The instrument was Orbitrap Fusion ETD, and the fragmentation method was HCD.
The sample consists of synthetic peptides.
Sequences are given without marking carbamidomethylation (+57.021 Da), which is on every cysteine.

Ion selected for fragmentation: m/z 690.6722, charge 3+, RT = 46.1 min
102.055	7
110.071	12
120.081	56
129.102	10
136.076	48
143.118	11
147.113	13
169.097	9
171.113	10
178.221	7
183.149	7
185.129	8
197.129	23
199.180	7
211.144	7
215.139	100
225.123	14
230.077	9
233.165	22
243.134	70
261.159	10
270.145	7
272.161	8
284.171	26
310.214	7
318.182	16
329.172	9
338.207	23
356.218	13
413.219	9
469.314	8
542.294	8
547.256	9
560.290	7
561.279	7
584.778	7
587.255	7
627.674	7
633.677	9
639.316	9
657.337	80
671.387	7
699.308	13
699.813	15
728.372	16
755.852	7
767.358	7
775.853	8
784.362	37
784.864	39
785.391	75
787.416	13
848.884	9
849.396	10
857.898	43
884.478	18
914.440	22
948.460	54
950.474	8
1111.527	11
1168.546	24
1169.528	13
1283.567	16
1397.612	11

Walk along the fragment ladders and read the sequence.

Converting the precursor at m/z 690.6722 (3+) to neutral mass gives 2068.995 Da.

We read the y series from the C-terminus, starting from water plus a proton (19.018):
y1 147.113: +128.095 = K
y2 284.171: +137.058 = H
y3 413.219: +129.048 = E
y5 657.337: +244.118 = a gap (could be F + P, or L/I + M, in either order)
y6 728.372: +71.035 = A
y7 785.391: +57.019 = G
y8 948.460: +163.069 = Y
y9 1111.527: +163.067 = Y
y10 1168.546: +57.019 = G
y11 1283.567: +115.021 = D
y12 1397.612: +114.045 = N
Gap from the last y ion to MH+: 672.39 = an unresolved gap

With a proton (1.007) as the starting point, the b ladder from the N-terminus reads:
b2 243.134: +242.127 = a gap (could be E + L/I, or K + N, in either order)
b3 356.218: +113.084 = L/I

Joining the ladders at b 356.218 and y 1397.612: 317.18 = an unresolved gap

Partial sequence: (242.127 Da)L(317.18 Da)NDGYYGA(244.118 Da)EHK. Mass does not tell L from I, so L stands for either.

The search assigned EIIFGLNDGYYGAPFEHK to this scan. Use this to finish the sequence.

EI accounts for the 242.127 gap (calc. 242.127).
FGL accounts for the 317.18 gap (calc. 317.174).
PF accounts for the 244.118 gap (calc. 244.121).
Its calculated mass is 2068.989 Da, and the precursor gives 2068.995.

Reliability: secure
Fragment annotation: a(2) = 215.139; y(5) = 657.337; y(7) = 785.391; b(2) = 243.134; imm F = 120.081; y(8) = 948.460; imm Y = 136.076; y(15)^2+ = 857.898; y(14)^2+ 13C = 784.864; y(14)^2+ = 784.362; y(2) = 284.171; y(10) = 1168.546; b(3)-H2O = 338.207; int IF-CO = 233.165; y(16)^2+ = 914.440; y(6) = 728.372; int IFG = 318.182; y(11) = 1283.567; y(12)^2+ 13C = 699.813; b(2)-H2O = 225.123; b(3) = 356.218; y(12)^2+ = 699.308; y(1) = 147.113; imm H = 110.071; y(9) = 1111.527; int GL-CO = 143.118; y(12) = 1397.612; int IF = 261.159; y(15)-H2O^2+ 13C = 849.396; int GL = 171.113; y(1)-H2O = 129.102; y(5)^2+ = 329.172; y(15)-H2O^2+ = 848.884; y(9)-H2O^2+ = 547.256; y(5)-H2O = 639.316; int AP = 169.097; y(3) = 413.219; int ND = 230.077; y(14)-NH3^2+ = 775.853; b(5)-H2O = 542.294; y(10)^2+ = 584.778; a(1) = 102.055; y(13)^2+ = 755.852